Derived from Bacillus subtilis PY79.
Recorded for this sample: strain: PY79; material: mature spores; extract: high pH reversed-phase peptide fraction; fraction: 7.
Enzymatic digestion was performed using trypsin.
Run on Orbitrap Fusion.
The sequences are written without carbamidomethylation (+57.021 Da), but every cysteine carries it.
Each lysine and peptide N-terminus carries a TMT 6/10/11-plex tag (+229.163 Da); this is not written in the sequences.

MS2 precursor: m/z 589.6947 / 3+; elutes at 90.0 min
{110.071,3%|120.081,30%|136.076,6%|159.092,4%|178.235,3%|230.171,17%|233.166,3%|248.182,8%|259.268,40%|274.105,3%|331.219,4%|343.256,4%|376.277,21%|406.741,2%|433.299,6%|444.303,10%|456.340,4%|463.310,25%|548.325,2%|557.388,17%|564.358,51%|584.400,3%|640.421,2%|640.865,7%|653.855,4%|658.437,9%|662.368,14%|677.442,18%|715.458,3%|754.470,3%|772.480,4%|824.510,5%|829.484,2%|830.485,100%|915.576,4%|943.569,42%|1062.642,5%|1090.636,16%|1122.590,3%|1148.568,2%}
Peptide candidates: {"TLLTGDLFITSK": "99%"}
Modifications: only the fixed ones; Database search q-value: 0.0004; Stretches of unproven order: none
Annotation: y1 = 376.277; y2 = 463.310; y3 = 564.358; y4 = 677.442; y5 = 824.510; b1 = 331.219; b2 = 444.303; b3 = 557.388; b4 = 658.437; b5 = 715.458; b6 = 830.485; b7 = 943.569; b8 = 1090.636; b4-H2O = 640.421; a7 = 915.576; a8 = 1062.642; TGD internal = 274.105; imm. F = 120.081; tag ion = 230.171